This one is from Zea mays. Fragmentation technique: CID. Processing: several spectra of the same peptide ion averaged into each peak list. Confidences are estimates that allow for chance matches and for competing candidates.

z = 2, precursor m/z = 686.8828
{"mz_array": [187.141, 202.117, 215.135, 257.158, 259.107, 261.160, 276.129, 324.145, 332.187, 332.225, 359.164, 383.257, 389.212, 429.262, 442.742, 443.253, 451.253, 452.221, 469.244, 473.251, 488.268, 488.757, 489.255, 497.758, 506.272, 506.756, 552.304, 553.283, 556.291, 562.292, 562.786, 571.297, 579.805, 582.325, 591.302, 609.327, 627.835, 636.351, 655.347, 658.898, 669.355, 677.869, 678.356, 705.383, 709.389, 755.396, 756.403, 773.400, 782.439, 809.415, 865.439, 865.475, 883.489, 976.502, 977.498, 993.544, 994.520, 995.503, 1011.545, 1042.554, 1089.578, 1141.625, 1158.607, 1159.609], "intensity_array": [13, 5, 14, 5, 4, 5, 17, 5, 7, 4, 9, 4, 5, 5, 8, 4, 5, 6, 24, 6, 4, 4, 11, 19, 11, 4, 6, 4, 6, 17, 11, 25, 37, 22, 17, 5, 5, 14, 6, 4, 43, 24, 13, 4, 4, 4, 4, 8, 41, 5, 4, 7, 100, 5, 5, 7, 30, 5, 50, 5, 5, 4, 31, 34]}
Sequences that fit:
1. TLFQTLSIHGQK, very strong
Modifications: none; Molecular formula: C62H101N17O18; Calculated monoisotopic mass: 1371.7510 Da
Fragment assignments:
187.141 a2
215.135 b2
257.158 y2-H2O
261.160 int LF
276.129 int FQ
332.187 y3
389.212 int LFQ
451.253 int LSIH
452.221 y4-NH3
469.244 y4
497.758 y9-NH3++
506.272 y9++
571.297 y10-NH3++
579.805 y10++
582.325 y5
591.302 b5
627.835 y11-NH3++
636.351 y11++
669.355 y6
677.869 parent-H2O++
678.356 parent-NH3++
773.400 b7-H2O
782.439 y7
865.475 y8-H2O
883.489 y8
994.520 y9-NH3
1011.545 y9
1158.607 y10
1159.609 y10 M+1